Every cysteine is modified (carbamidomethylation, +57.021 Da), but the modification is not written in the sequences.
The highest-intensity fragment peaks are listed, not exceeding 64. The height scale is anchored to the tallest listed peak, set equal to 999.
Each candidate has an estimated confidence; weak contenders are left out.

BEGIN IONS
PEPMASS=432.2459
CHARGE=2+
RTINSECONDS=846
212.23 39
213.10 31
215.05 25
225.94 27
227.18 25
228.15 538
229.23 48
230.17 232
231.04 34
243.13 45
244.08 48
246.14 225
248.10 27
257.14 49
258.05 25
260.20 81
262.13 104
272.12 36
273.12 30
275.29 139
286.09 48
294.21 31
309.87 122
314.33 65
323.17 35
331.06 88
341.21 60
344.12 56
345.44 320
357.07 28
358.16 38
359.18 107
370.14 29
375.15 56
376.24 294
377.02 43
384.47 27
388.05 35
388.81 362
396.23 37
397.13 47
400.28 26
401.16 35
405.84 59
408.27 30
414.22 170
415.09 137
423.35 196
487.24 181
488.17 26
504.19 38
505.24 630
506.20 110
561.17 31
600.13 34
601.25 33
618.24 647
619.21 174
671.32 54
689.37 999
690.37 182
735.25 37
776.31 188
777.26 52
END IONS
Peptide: SSAIETKK
Confidence: 99%
Close rivals: none
Modified residues: none | Mass error: +1.4 ppm | Intensity explained: 71% | Backbone bonds with an ion: 6 of 7 | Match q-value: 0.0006 | Source protein: Large ribosomal subunit protein uL10 (rplJ, P42923) | Location: 2-9 | Taxon: Bacillus subtilis | Observed mass: 862.477 Da | Residues whose order the peaks leave open: none
Peak assignments:
228.15: b3-H2O+
246.14: b3+
257.14: y2-H2O+
275.29: y2+
309.87: y5++
341.21: b4-H2O+
345.44: y6++
359.18: b4+
376.24: y3+
388.81: y7++
423.35: p-H2O++
487.24: y4-H2O+
505.24: y4+
506.20: y4+ iso1
618.24: y5+
619.21: y5+ iso1
689.37: y6+
690.37: y6+ iso1
776.31: y7+
777.26: y7+ iso1

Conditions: Organism(s): Bacillus subtilis subsp. subtilis NCIB 3610 = ATCC 6051 = DSM 10. Conditions of this sample: strain: NCIB 3610; material: pellicle biofilm cells; time: 32 h. Digestion protease: trypsin. The spectra were recorded with HCD fragmentation. Fragment masses are of low resolution, good to about 0.5 m/z.